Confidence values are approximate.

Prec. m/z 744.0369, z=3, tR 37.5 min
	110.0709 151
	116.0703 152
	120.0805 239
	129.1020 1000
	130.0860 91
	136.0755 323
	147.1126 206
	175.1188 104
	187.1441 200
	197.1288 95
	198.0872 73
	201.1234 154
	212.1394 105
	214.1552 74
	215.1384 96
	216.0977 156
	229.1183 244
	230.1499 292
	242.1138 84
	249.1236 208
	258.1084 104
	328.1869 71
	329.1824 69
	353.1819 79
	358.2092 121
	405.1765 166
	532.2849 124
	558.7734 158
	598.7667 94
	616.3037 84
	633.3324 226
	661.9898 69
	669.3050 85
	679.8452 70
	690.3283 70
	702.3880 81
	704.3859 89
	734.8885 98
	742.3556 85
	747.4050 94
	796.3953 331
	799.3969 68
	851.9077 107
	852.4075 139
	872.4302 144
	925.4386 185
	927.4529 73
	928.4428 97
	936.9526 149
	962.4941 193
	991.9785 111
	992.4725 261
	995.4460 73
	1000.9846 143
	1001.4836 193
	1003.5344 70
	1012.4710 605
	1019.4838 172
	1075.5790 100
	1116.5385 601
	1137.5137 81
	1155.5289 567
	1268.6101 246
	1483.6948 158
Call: TKQEFLSQIE[Methyl]SEYTNRDK [probable]
PTMs: methylation on E10; Molecular formula: C96H152N26O35; Calculated mass: 2229.0913 Da; Error: -1.1 ppm; Intensity explained: 68%; Observed mass: 2229.089 Da; Order not shown by the fragments: T1-K2, F5-L6, S7-Q8, N15-D17
Annotation:
	110.0709 151 "?"
	116.0703 152 "?"
	120.0805 239 "immonium F"
	129.1020 1000 "y(1)-18"
	130.0860 91 "y(1)-17"
	136.0755 323 "immonium Y"
	147.1126 206 "y(1)"
	175.1188 104 "?"
	187.1441 200 "?"
	197.1288 95 "?"
	198.0872 73 "SQ-18 internal"
	201.1234 154 "LS internal"
	212.1394 105 "b(2)-18"
	214.1552 74 "?"
	215.1384 96 "?"
	216.0977 156 "SQ internal"
	229.1183 244 "?"
	230.1499 292 "b(2)"
	242.1138 84 "?"
	249.1236 208 "?"
	258.1084 104 "QE internal"
	328.1869 71 "?"
	329.1824 69 "LSQ internal"
	353.1819 79 "?"
	358.2092 121 "b(3)"
	405.1765 166 "QEF internal"
	532.2849 124 "y(4)"
	558.7734 158 "?"
	598.7667 94 "?"
	616.3037 84 "b(5)-18"
	633.3324 226 "y(5)"
	661.9898 69 "?"
	669.3050 85 "?"
	679.8452 70 "?"
	690.3283 70 "y(11)-17^2+"
	702.3880 81 "?"
	704.3859 89 "?"
	734.8885 98 "?"
	742.3556 85 "y(12)^2+"
	747.4050 94 "b(6)"
	796.3953 331 "y(6)"
	799.3969 68 "b(13)^2+"
	851.9077 107 "?"
	852.4075 139 "?"
	872.4302 144 "y(14)^2+"
	925.4386 185 "y(7)"
	927.4529 73 "?"
	928.4428 97 "y(15)-17^2+"
	936.9526 149 "y(15)^2+"
	962.4941 193 "b(8)"
	991.9785 111 "y(16)-18^2+"
	992.4725 261 "y(16)-17^2+"
	995.4460 73 "y(8)-17"
	1000.9846 143 "y(16)^2+"
	1001.4836 193 "y(16)^2+ 13C"
	1003.5344 70 "?"
	1012.4710 605 "y(8)"
	1019.4838 172 "?"
	1075.5790 100 "b(9)"
	1116.5385 601 "?"
	1137.5137 81 "y(9)-18"
	1155.5289 567 "y(9)"
	1268.6101 246 "y(10)"
	1483.6948 158 "y(12)"

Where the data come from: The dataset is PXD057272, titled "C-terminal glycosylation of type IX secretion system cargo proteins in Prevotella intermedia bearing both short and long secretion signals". Origin (species): Prevotella intermedia ATCC 25611 = DSM 20706. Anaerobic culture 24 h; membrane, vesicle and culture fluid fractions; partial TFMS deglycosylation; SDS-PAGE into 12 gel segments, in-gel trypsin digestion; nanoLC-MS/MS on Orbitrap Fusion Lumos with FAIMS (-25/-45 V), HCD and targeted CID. Conditions of this sample: strain: ATCC 25611; medium: brain-heart infusion and tryptic soy broth with hemin, vitamin K and cysteine; time: 24 h growth. Digest: trypsin. The data come from Orbitrap Fusion Lumos.